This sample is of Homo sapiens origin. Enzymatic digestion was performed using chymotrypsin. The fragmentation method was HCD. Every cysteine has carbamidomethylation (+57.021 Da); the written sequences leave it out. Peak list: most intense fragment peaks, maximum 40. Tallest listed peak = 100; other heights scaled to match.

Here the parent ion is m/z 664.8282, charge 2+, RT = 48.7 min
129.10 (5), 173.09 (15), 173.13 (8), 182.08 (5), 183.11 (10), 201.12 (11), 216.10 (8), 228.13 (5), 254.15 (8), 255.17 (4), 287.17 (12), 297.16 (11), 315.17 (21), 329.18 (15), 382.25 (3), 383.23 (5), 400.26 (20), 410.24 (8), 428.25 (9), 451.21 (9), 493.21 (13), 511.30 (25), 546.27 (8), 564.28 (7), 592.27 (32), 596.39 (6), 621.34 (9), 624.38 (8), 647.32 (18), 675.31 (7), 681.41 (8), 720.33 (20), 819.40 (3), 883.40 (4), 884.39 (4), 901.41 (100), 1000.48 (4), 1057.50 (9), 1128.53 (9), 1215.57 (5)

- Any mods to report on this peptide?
  The answer is no.

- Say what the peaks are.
  - 182.08: y1
- 546.27: y4
- 675.31: y5
- 901.41: y7
- 451.21: y7^2
- 1000.48: y8
- 1057.50: y9
- 1128.53: y10
- 1215.57: y11
- 201.12: b2
- 329.18: b4
- 428.25: b5
- 883.40: y7-H2O
- 884.39: y7-NH3
- 183.11: b2-H2O
- 254.15: b3-H2O
- 410.24: b5-H2O
- 173.13: a2
- 400.26: a5
- 216.10: SAG internal
- 228.13: VQ internal
- 315.17: SAGV internal
- 493.21: PEEH internal
- 592.27: PEEHV internal
- 720.33: PEEHVQ internal

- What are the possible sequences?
  LSAGVPEEHVQY (prob. 0.99)

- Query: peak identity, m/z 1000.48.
  m/z 1000.48 is assigned as y8, that is, the last 8 residues (VPEEHVQY), charge 1+.